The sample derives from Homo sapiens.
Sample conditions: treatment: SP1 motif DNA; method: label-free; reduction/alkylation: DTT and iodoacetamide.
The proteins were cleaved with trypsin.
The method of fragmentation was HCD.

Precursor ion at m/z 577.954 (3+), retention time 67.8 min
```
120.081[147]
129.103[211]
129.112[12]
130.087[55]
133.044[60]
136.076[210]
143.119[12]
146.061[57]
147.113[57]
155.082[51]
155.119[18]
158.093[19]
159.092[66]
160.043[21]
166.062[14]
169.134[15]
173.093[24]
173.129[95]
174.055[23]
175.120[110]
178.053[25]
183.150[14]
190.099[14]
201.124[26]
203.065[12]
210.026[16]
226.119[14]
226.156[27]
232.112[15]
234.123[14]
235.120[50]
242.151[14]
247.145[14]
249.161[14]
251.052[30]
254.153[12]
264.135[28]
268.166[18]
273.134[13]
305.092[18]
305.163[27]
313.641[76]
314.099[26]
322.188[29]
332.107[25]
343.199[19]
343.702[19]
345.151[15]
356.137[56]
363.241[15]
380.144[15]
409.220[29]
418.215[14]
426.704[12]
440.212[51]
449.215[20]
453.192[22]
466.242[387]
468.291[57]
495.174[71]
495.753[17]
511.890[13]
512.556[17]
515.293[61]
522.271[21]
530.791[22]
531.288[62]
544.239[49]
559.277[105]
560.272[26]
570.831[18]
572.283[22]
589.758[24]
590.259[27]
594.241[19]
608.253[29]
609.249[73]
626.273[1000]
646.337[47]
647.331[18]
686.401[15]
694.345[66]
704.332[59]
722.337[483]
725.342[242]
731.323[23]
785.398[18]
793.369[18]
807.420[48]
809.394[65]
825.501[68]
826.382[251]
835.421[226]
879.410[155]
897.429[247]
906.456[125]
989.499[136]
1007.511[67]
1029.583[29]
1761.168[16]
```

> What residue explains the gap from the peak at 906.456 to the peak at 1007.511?
The residue matching the gap of 101.055 is threonine (T), residue mass 101.048.

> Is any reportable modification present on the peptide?
Yes, it has carbamidomethylation on C11.

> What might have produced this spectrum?
- KVDSEYIATVC[+57.0215]GSFR | 0.99

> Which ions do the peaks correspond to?
175.120 is y1+, 322.188 is y2+, 409.220 is y3+, 466.242 is y4+, 626.273 is y5+, 313.641 is y5++, 725.342 is y6+, 826.382 is y7+, 897.429 is y8+, 449.215 is y8++, 343.199 is b3+, 559.277 is b5+, 722.337 is b6+, 835.421 is b7+, 418.215 is b7++, 906.456 is b8+, 1007.511 is b9+, 158.093 is y1-NH3+, 305.163 is y2-NH3+, 609.249 is y5-NH3+, 879.410 is y8-H2O+, 440.212 is y8-H2O++, 793.369 is y14-H2O++, 704.332 is b6-H2O+, 989.499 is b9-H2O+, 694.345 is a6+, 572.283 is p-NH3+++, 155.082 is internal AT-H2O, 173.093 is internal AT, 173.129 is internal TV-CO, 201.124 is internal TV, 203.065 is internal DS, 305.092 is internal C[+57.0215]GS, 314.099 is internal DSE-H2O, 332.107 is internal DSE, 380.144 is internal SEY, 495.174 is internal DSEY, 120.081 is immonium F, 133.044 is immonium C(cam), 136.076 is immonium Y